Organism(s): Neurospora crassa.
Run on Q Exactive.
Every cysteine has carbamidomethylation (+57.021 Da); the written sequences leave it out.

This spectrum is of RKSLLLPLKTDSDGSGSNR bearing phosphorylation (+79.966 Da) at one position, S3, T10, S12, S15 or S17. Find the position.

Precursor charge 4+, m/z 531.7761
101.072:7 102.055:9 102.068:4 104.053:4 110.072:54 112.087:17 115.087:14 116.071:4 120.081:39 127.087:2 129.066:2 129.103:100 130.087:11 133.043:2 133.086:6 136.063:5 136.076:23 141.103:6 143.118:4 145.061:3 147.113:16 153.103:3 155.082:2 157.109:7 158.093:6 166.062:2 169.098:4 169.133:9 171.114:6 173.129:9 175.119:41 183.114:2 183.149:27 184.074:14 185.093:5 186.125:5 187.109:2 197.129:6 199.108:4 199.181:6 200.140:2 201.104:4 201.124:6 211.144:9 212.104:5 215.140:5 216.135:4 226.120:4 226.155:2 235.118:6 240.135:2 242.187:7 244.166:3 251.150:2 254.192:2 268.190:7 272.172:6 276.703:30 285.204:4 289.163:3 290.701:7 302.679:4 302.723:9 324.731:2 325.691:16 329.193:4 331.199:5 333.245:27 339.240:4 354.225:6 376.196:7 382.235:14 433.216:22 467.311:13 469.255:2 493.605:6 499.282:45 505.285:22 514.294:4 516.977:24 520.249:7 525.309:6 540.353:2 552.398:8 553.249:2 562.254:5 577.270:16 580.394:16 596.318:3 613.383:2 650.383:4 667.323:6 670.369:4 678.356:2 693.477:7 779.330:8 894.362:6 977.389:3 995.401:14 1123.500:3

The ions y11^2 at 562.254, y13^2 at 667.323 and y10 at 995.401 fit S3 and not T10. The fragment evidence, y13^2 at 667.323, y8 at 779.330 and y10 at 995.401, agrees with S3 but not with S12. Fits S3, not S15: y6 at 577.270, y8 at 779.330 and y10 at 995.401. The modification sits at S3, so the peptide is RKS(ph)LLLPLKTDSDGSGSNR.

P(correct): 99%
Ion assignments:
- 112.087: immonium R-NH3
- 157.109: y1-H2O
- 158.093: y1-NH3
- 175.119: y1
- 285.204: b2
- 289.163: y2
- 290.701: b5-H3PO4^2
- 339.240: int. PLK
- 354.225: b3-H3PO4
- 376.196: y3
- 433.216: y4
- 467.311: b4-H3PO4
- 520.249: y5
- 553.249: y11-H2O^2
- 562.254: y11^2
- 577.270: y6
- 580.394: b5-H3PO4
- 667.323: y13^2
- 693.477: b6-H3PO4
- 779.330: y8
- 894.362: y9
- 977.389: y10-H2O
- 995.401: y10
- 1123.500: y11